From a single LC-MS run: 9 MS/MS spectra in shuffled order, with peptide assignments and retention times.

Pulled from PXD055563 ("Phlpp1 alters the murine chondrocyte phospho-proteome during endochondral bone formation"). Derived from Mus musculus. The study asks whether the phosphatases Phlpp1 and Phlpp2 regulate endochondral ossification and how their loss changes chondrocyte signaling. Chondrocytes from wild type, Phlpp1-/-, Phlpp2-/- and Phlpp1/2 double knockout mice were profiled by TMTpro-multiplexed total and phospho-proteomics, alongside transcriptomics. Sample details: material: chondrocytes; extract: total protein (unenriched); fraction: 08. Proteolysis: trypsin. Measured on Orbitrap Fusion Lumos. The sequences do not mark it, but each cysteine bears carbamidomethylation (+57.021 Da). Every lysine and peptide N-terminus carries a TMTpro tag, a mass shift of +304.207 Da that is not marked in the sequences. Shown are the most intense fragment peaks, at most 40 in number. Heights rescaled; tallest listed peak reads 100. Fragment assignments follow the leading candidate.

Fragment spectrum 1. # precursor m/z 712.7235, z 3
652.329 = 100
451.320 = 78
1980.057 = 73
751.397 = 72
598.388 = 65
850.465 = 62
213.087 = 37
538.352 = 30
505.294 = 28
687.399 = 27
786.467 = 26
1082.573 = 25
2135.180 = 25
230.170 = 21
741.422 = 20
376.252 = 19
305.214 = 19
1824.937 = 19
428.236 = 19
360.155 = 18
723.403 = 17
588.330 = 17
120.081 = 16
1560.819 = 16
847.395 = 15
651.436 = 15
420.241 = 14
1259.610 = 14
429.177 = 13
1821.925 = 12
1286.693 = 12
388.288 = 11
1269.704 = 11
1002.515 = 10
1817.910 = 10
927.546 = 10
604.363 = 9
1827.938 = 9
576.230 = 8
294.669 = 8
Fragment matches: 451.32 = y1 +K, 598.39 = y2 +F, 927.55 = y5 +SEL, 1286.69 = y8 +PDF, 376.25 = b1 +A, 505.29 = b2 +E, 652.33 = b3 +M[Oxidation], 751.40 = b4 +V, 850.47 = b5 +V, 588.33 = b3-CH4SO, 687.40 = b4-CH4SO, 786.47 = b5-CH4SO, 723.40 = a4, 213.09 = internal PD, 360.16 = internal PDF, 576.23 = internal PDFSE, 120.08 = imm(F), 305.21 = tag ion
Proposed sequence: AEM[Oxidation]VVPDFSELFK 0.99
tR = 117.8 min

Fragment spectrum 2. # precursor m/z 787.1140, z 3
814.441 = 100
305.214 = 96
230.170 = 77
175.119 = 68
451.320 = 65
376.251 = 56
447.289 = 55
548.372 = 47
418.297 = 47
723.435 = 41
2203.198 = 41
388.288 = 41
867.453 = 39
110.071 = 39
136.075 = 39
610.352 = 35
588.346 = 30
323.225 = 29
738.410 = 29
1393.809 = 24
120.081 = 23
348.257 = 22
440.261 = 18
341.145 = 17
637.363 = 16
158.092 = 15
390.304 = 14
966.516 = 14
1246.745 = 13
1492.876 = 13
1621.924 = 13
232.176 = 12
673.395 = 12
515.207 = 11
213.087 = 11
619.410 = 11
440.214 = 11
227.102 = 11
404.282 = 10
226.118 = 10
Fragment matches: 175.12 = y1 +R, 588.35 = y5, 814.44 = y7 +PE, 1246.75 = y8 +K, 1393.81 = y9 +F, 1492.88 = y10 +V, 1621.92 = y11 +E, 376.25 = b1 +A, 447.29 = b2 +A, 610.35 = b3 +Y, 738.41 = b4 +Q, 867.45 = b5 +E, 966.52 = b6 +V, 158.09 = y1-NH3, 348.26 = a1, 227.10 = internal PE, 341.15 = internal PEN, 440.21 = internal PENV, 120.08 = imm(F), 136.08 = imm(Y), 305.21 = tag ion
Proposed sequence: AAYQEVFKPENVSLR 0.99
tR = 83.1 min

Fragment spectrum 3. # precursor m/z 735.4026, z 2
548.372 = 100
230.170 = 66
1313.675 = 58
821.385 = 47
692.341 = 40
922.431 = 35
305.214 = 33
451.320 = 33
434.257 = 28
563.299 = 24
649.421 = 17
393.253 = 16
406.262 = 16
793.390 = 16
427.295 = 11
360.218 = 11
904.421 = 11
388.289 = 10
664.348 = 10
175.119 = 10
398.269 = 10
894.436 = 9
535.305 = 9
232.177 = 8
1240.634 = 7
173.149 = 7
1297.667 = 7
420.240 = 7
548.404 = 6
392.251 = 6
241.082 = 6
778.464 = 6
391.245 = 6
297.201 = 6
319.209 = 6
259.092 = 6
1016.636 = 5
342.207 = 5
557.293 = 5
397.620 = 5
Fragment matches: 451.32 = y1 +K, 548.37 = y2 +P, 649.42 = y3 +T, 778.46 = y4 +E, 434.26 = b1 +E, 563.30 = b2 +E, 692.34 = b3 +E, 821.39 = b4 +E, 922.43 = b5 +T, 904.42 = b5-H2O, 406.26 = a1, 535.31 = a2, 664.35 = a3, 793.39 = a4, 894.44 = a5, 241.08 = internal EE-H2O, 259.09 = internal EE, 305.21 = tag ion
Proposed sequence: EEEETPK 0.99
tR = 38.5 min

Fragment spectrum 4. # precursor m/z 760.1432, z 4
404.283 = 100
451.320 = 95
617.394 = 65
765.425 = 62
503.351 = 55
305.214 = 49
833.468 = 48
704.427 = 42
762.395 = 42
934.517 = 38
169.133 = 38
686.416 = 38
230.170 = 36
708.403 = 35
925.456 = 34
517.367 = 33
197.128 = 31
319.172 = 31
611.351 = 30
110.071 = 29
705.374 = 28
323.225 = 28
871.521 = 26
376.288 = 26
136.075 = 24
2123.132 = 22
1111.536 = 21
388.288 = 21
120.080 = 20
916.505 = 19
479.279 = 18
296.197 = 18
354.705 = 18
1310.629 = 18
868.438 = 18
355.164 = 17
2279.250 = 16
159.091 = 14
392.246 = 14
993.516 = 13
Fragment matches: 451.32 = y1 +K, 611.35 = y2 +C, 708.40 = y3 +P, 354.71 = y3^2, 765.43 = y4 +G, 925.46 = y5 +C, 1111.54 = y6 +W, 1310.63 = y8 +AQ, 404.28 = b1 +V, 503.35 = b2 +V, 617.39 = b3 +N, 704.43 = b4 +S, 833.47 = b5 +E, 934.52 = b6 +T, 686.42 = b4-H2O, 916.51 = b6-H2O, 376.29 = a1, 169.13 = internal PV-CO, 197.13 = internal PV, 296.20 = internal PVV, 110.07 = imm(H), 120.08 = imm(F), 159.09 = imm(W), 305.21 = tag ion
Proposed sequence: VVNSETPVVVDFHAQWCGPCK 0.99
tR = 96.0 min

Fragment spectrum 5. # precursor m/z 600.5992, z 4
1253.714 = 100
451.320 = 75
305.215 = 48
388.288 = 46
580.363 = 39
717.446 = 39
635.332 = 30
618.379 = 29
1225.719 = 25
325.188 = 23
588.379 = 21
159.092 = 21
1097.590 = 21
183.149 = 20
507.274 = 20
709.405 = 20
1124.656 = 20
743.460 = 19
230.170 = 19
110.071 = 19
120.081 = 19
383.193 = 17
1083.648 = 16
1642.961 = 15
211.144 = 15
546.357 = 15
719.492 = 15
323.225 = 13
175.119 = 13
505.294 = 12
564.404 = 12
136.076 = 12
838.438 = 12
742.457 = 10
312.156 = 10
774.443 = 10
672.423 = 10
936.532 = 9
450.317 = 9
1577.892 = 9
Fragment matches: 451.32 = y1 +K, 580.36 = y2 +E, 709.41 = y3 +E, 936.53 = y5 +NL, 507.27 = b2 +SD, 635.33 = b3 +Q, 1253.71 = b5 +WK, 1577.89 = b8 +PLN, 1225.72 = a5, 325.19 = internal PLN, 159.09 = imm(W), 305.22 = tag ion
Proposed sequence: SDQWKPLNLEEK 0.99
tR = 84.7 min

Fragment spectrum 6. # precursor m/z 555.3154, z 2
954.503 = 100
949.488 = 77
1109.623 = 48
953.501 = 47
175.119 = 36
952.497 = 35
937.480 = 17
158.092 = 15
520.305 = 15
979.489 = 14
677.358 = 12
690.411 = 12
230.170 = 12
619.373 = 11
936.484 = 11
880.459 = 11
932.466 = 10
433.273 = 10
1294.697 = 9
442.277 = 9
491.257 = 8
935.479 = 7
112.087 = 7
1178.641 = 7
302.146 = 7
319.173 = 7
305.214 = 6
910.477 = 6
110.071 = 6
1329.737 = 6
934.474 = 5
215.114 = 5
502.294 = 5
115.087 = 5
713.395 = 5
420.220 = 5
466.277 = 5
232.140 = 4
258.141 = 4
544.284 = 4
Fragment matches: 175.12 = y1 +R, 232.14 = y2 +G, 319.17 = y3 +S, 420.22 = y4 +T, 491.26 = y5 +A, 677.36 = y7 +SV, 433.27 = b1 +Q, 520.31 = b2 +S, 619.37 = b3 +V, 690.41 = b4 +A, 158.09 = y1-NH3, 215.11 = y2-NH3, 302.15 = y3-NH3, 502.29 = b2-H2O, 1109.62 = precursor, 112.09 = imm(R-NH3), 305.21 = tag ion
Proposed sequence: QSVATSGR 0.99
tR = 23.1 min

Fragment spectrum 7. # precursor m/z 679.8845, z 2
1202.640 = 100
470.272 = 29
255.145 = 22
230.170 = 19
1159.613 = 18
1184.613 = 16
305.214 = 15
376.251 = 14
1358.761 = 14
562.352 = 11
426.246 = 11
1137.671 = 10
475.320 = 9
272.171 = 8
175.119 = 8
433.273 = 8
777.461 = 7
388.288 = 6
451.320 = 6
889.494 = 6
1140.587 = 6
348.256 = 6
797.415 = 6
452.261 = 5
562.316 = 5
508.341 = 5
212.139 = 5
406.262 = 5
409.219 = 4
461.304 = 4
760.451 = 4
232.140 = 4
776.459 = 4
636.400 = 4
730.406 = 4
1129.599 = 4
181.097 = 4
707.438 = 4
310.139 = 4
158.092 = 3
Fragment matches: 175.12 = y1 +R, 272.17 = y2 +P, 470.27 = y4 +PT, 797.42 = y7 +PTE, 376.25 = b1 +A, 475.32 = b2 +V, 562.35 = b3 +S, 760.45 = b5 +PT, 889.49 = b6 +E, 158.09 = y1-NH3, 255.15 = y2-NH3, 452.26 = y4-H2O, 348.26 = a1, 1358.76 = precursor, 305.21 = tag ion
Proposed sequence: AVSPTEPTPR 0.99
tR = 41.5 min

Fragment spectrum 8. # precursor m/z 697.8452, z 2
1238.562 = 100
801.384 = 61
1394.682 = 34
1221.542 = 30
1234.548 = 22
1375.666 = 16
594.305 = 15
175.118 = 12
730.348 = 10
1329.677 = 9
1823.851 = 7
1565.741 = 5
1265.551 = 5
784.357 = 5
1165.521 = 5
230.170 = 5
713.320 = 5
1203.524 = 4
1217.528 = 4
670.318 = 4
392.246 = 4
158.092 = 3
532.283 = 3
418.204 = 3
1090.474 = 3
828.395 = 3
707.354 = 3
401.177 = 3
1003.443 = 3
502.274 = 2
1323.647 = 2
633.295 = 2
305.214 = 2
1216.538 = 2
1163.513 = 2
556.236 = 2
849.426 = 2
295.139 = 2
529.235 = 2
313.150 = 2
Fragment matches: 175.12 = y1 +R, 418.20 = y4 +GGE, 633.30 = y6 +SQ, 730.35 = y7 +P, 801.38 = y8 +A, 1003.44 = y10 +SD, 392.25 = b1 +S, 594.31 = b3 +SD, 849.43 = b6 +APS, 158.09 = y1-NH3, 401.18 = y4-NH3, 529.24 = y5-NH3, 713.32 = y7-NH3, 784.36 = y8-NH3, 1394.68 = precursor, 295.14 = internal PSQ-H2O, 313.15 = internal PSQ, 556.24 = internal PSQGGE, 305.21 = tag ion
Proposed sequence: SSDAPSQGGER 0.99
tR = 19.3 min

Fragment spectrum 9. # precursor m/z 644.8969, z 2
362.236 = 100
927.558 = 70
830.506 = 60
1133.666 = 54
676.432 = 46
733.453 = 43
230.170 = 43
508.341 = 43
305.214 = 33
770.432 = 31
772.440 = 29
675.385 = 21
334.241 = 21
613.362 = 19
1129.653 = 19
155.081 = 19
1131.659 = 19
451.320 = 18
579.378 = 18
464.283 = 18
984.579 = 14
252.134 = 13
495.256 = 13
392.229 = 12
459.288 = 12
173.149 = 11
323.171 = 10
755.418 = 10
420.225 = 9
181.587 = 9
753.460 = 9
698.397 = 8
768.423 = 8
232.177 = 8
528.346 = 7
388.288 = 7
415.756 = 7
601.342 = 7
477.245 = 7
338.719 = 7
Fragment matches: 451.32 = y1 +K, 508.34 = y2 +G, 579.38 = y3 +A, 676.43 = y4 +P, 338.72 = y4^2, 733.45 = y5 +G, 830.51 = y6 +P, 415.76 = y6^2, 927.56 = y7 +P, 464.28 = y7^2, 362.24 = b1 +G, 459.29 = b2 +P, 613.36 = b4 +PG, 334.24 = a1, 528.35 = a3, 155.08 = internal PG, 252.13 = internal PPG, 323.17 = internal PGPA, 420.23 = internal PPGPA, 477.25 = internal PPGPAG, 305.21 = tag ion
Proposed sequence: GPPGPAGK 0.99
tR = 44.4 min